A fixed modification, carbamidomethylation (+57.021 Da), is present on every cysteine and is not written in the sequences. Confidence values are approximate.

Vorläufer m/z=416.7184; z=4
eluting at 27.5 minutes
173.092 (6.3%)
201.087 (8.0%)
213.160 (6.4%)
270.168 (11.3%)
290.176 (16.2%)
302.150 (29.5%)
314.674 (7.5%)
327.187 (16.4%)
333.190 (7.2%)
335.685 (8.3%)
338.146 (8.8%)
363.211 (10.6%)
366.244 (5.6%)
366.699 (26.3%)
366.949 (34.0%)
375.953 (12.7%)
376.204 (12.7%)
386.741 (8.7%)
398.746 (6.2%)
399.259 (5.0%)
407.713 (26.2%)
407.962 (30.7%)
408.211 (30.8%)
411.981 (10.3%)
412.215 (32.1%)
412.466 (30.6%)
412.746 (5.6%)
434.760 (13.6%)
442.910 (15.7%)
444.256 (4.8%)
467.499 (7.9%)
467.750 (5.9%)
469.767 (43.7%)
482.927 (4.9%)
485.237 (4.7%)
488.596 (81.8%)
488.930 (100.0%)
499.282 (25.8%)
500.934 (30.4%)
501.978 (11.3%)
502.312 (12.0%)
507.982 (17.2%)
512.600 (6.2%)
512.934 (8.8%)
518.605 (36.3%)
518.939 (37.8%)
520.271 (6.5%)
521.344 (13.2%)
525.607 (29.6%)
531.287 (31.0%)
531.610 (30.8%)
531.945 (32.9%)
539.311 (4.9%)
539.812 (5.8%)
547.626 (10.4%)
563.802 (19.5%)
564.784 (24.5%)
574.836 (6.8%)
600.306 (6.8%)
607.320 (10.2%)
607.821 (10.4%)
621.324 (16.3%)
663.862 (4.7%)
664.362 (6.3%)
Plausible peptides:
1. AEHLSEEVKRRFY: 0.99
Modified residues: none
Calculated monoisotopic mass: 1662.8478 Da
Share of listed intensity explained: 46%
Bond coverage: 7 of 12
Observed mass: 1662.844 Da
Order not fixed by the main ion series: V8-Y13
Annotated peaks: 434.76 is y(6)²⁺; 290.18 is y(6)³⁺; 499.28 is y(7)²⁺; 333.19 is y(7)³⁺; 563.80 is y(8)²⁺; 376.20 is y(8)³⁺; 607.32 is y(9)²⁺; 663.86 is y(10)²⁺; 442.91 is y(10)³⁺; 488.60 is y(11)³⁺; 366.70 is y(11)⁴⁺; 531.61 is y(12)³⁺; 201.09 is b(2); 338.15 is b(3); 173.09 is a(2); 412.22 is prec-H2O⁴⁺; 412.47 is prec-NH3⁴⁺; 366.95 is y(11)⁴⁺ 13C; 488.93 is y(11)³⁺ 13C; 531.95 is y(12)³⁺ 13C; 607.82 is y(9)²⁺ 13C; 664.36 is y(10)²⁺ 13C

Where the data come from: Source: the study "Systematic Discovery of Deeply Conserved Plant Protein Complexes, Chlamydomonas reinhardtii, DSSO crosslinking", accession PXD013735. Organism(s): Chlamydomonas reinhardtii. Digestion: chymotrypsin. MS/MS on Orbitrap Fusion Lumos, fragmentation by CID.